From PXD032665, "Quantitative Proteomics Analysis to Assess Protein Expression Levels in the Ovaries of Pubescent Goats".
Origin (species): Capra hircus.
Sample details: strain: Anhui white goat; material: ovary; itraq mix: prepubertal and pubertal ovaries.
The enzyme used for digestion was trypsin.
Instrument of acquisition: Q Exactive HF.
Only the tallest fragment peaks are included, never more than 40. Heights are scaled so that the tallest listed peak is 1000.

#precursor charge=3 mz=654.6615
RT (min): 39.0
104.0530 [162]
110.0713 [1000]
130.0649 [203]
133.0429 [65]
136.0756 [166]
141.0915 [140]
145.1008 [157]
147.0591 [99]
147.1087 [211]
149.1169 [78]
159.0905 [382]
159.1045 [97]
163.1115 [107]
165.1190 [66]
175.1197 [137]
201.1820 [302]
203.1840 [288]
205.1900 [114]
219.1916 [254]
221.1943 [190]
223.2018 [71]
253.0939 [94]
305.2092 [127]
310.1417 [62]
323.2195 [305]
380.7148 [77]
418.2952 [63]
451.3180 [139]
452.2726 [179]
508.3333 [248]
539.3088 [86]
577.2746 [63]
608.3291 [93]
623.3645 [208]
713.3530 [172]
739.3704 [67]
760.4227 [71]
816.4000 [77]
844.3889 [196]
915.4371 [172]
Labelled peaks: 110.07 imm(H) | 159.09 imm(W) | 508.33 y2 | 623.36 y3 | 844.39 b4 | 452.27 b1 | 713.35 b3 | 915.44 b5 | 104.05 imm(M) | 451.32 y1 | 305.21 intact tag | 253.09 internal HD | 539.31 b2 | 380.71 y4++ | 816.40 a4 | 760.42 y4
Suggested sequence: [iTRAQ8plex]-FSC[Propionamide]MAWTHDGK[iTRAQ8plex]
Assignment confidence: good, 90%
Competing matches: none close
PTMs: an iTRAQ 8-plex tag on the N-terminus, propionamide on C3 and an iTRAQ 8-plex tag on K11
Chemical formula: C73[13C]14H132N22[15N]2O23S2
Calculated monoisotopic mass: 1960.9749 Da
Precursor error: -6.2 ppm
Intensity explained: 50%
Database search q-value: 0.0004
Neutral mass: 1960.963 Da